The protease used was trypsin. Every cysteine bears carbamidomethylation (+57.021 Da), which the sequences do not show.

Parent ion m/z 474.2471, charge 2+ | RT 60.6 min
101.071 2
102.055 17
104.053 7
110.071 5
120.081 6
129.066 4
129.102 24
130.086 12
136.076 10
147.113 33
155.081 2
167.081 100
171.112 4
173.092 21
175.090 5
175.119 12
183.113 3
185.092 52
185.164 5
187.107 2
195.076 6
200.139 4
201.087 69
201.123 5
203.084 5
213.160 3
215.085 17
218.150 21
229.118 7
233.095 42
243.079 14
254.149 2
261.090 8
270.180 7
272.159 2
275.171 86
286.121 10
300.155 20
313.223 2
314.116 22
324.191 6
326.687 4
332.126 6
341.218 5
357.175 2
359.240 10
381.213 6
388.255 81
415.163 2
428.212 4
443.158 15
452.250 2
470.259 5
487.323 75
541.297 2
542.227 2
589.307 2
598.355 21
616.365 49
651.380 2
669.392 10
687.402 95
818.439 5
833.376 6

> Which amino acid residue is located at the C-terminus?
K = lysine.

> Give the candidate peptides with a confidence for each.
EMAEVLGAK (very high, 99%)

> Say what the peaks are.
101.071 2 int(GA-CO)
102.055 17 a1
104.053 7 imm. M
110.071 5 unknown
120.081 6 unknown
129.066 4 int(GA)
129.102 24 y1-H2O
130.086 12 y1-NH3
136.076 10 unknown
147.113 33 y1
155.081 2 unknown
167.081 100 unknown
171.112 4 int(LG)
173.092 21 int(AE-CO)
175.090 5 int(MA-CO)
175.119 12 unknown
183.113 3 unknown
185.092 52 unknown
185.164 5 int(VL-CO)
187.107 2 unknown
195.076 6 unknown
200.139 4 y2-H2O
201.087 69 int(AE)
201.123 5 y2-NH3
203.084 5 int(MA)
213.160 3 int(VL)
215.085 17 unknown
218.150 21 y2
229.118 7 int(EV)
233.095 42 a2
243.079 14 b2-H2O
254.149 2 unknown
261.090 8 b2
270.180 7 int(VLG)
272.159 2 unknown
275.171 86 y3
286.121 10 unknown
300.155 20 int(AEV)
313.223 2 unknown
314.116 22 b3-H2O
324.191 6 unknown
326.687 4 unknown
332.126 6 b3
341.218 5 int(VLGA)
357.175 2 unknown
359.240 10 unknown
381.213 6 unknown
388.255 81 y4
415.163 2 unknown
428.212 4 unknown
443.158 15 b4-H2O
452.250 2 unknown
470.259 5 unknown
487.323 75 y5
541.297 2 unknown
542.227 2 b5-H2O
589.307 2 unknown
598.355 21 y6-H2O
616.365 49 y6
651.380 2 unknown
669.392 10 y7-H2O
687.402 95 y7
818.439 5 y8
833.376 6 unknown